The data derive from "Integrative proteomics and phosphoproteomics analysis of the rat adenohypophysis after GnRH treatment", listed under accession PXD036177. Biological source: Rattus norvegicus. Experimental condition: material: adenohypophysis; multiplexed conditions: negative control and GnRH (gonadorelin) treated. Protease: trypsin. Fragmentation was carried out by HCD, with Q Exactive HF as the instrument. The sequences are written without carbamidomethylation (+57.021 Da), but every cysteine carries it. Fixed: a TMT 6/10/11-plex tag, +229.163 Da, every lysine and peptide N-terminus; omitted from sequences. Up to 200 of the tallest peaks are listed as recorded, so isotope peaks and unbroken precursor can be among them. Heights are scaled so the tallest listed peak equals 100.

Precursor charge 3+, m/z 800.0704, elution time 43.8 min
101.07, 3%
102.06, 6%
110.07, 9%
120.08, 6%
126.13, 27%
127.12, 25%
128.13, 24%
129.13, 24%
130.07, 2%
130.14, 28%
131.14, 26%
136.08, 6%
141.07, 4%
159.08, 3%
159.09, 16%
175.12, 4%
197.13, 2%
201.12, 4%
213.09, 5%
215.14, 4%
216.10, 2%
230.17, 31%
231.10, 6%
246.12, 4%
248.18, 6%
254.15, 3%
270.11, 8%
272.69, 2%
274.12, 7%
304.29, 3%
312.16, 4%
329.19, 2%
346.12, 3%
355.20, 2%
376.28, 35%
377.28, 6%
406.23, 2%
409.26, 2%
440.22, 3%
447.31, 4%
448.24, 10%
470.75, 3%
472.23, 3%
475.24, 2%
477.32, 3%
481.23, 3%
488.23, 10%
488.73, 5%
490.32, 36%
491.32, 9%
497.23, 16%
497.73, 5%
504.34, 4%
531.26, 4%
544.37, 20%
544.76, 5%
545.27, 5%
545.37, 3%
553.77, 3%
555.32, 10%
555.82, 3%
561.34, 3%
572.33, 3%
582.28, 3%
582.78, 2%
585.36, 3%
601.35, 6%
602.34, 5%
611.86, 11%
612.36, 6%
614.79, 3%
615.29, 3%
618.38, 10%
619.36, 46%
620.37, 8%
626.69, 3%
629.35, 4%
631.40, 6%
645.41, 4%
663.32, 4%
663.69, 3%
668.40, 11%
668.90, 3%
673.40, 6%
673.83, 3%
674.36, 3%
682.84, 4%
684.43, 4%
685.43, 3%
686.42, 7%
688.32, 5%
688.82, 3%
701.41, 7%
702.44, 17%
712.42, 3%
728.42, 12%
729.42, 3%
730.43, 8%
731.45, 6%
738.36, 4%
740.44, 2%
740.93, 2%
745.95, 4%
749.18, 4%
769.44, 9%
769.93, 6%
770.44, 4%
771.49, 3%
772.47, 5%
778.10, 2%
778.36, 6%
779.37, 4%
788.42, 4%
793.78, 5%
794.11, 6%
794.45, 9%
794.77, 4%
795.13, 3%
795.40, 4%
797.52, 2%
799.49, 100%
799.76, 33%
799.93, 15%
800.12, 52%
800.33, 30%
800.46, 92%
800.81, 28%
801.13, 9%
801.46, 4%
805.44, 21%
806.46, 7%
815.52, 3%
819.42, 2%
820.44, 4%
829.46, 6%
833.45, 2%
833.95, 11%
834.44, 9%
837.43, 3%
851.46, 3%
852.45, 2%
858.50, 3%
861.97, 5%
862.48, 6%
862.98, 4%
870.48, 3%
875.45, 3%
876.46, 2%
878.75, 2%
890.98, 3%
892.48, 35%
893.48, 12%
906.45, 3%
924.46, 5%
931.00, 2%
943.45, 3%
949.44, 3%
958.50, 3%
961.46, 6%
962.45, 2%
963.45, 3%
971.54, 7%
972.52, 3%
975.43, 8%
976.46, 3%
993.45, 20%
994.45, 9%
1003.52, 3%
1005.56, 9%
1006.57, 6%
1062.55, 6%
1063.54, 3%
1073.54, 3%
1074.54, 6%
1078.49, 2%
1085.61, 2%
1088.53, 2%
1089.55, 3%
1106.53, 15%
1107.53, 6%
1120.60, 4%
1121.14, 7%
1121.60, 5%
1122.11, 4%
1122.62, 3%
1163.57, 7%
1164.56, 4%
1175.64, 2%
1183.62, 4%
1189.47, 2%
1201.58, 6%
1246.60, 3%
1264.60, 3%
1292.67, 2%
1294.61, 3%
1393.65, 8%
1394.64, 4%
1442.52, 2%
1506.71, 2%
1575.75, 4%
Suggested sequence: W(+31.99)NTDNTLGTEISWENK
Posterior probability: 90%
Elemental formula: C99[13C]8H162N24[15N]2O36; Calculated monoisotopic mass: 2397.1854 Da; Explained intensity: 34%; Bonds covered: 11 of 15; Species: Rattus norvegicus; Observed mass: 2397.189 Da; Order not fixed by the main ion series: N2-D4, N5-T6, G8-T9
Fragment assignments: 376.28 is y1, 490.32 is y2, 619.36 is y3, 805.44 is y4, 892.48 is y5, 1005.56 is y6, 1292.67 is y9, 448.24 is b1, 778.36 is b4, 993.45 is b6, 1106.53 is b7, 1264.60 is b9, 1393.65 is b10, 601.35 is y3-H2O, 602.34 is y3-NH3, 788.42 is y4-NH3, 875.45 is y5-NH3, 1088.53 is b7-H2O, 1246.60 is b9-H2O, 1575.75 is b12-H2O, 102.06 is immonium E, 159.09 is immonium W, 230.17 is tag ion, 126.13 is reporter, 127.12 is reporter, 128.13 is reporter, 129.13 is reporter, 130.14 is reporter, 131.14 is reporter, 377.28 is y1 iso1, 491.32 is y2 iso1, 620.37 is y3 iso1, 876.46 is y5-NH3 iso1, 893.48 is y5 iso1, 994.45 is b6 iso1, 1006.57 is y6 iso1, 1107.53 is b7 iso1